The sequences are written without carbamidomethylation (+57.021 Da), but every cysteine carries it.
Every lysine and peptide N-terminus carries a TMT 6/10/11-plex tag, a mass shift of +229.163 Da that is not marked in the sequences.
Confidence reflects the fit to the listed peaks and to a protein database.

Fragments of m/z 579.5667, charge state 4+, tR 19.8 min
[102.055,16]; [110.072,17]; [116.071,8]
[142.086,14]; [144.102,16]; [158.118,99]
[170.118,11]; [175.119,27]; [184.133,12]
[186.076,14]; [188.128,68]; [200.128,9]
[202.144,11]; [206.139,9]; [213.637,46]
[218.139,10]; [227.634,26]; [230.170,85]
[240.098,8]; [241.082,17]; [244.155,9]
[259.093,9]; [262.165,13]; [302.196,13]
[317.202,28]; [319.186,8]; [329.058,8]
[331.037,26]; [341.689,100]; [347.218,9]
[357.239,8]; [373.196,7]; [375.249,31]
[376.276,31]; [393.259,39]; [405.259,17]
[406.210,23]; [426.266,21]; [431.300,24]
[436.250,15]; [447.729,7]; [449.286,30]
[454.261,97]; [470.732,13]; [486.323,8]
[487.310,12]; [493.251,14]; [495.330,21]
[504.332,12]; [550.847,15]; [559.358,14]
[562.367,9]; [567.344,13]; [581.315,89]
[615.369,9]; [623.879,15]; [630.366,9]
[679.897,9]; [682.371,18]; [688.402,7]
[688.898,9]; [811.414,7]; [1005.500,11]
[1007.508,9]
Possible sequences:
* SHLDEEEEQQKQK | 0.99
Elemental formula: C90[13C]12H166N23[15N]3O34
Precursor mass error: +0.2 ppm
Cleavages seen: 12 of 12
Protein match: Phosducin-like protein (Pdcl, Q9DBX2)
Location: 97-109
Protein's organism: Mus musculus
Observed mass: 2314.238 Da
Order not shown by the fragments: none
Fragment ions:
Imm-E: 102.055
Imm-H: 110.072
b2^2: 227.634
cleaved tag: 230.170
y2-NH3^2: 244.155
b1: 317.202
b4^2: 341.689
y1: 376.276
b5^2: 406.210
a2: 426.266
y3^2: 431.300
b2-H2O: 436.250
b2: 454.261
b6^2: 470.732
y2-H2O: 486.323
y2-NH3: 487.310
y4^2: 495.330
y2: 504.332
y5-NH3^2: 550.847
y5^2: 559.358
b3: 567.344
y6-NH3^2: 615.369
y6^2: 623.879
b4: 682.371
y7^2: 688.402
y7^2 13C: 688.898
b5: 811.414

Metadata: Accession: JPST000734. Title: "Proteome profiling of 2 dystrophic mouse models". The sample was sourced from Mus musculus. Conditions of this sample: strain: C57BL/6 background; material: tibialis anterior muscle; health: mixed: healthy and Duchenne muscular dystrophy models; multiplexed genotypes: wild type, mdx, mdx52 (3 mice each); fraction: IEF fraction 64. Proteolysis: trypsin. Fragmentation by HCD; spectra measured on Q Exactive.